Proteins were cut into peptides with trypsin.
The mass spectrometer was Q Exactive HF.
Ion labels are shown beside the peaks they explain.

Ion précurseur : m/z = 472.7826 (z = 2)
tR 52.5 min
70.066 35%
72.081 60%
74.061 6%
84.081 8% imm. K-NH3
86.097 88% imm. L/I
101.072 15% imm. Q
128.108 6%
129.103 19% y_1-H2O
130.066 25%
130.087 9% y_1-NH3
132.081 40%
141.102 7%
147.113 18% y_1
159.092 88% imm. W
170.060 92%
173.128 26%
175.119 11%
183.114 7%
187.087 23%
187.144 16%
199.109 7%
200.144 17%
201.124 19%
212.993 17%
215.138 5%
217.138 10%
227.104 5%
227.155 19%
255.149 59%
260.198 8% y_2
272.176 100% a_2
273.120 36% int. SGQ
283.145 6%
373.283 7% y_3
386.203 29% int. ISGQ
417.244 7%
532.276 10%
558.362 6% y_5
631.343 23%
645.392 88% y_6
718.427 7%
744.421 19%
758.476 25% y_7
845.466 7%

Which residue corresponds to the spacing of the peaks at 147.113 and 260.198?
It works out to 113.085, which fits leucine or isoleucine (L/I) (residue mass 113.084).

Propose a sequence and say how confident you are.
* WISGQLLK [0.99]

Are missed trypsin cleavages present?
There are none.

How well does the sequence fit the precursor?
Using the theoretical m/z of 472.7818, one obtains an error of +1.6 ppm.

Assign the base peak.
That's a_2 at m/z 272.176, in other words the first 2 residues (WI), charge 1+, minus CO.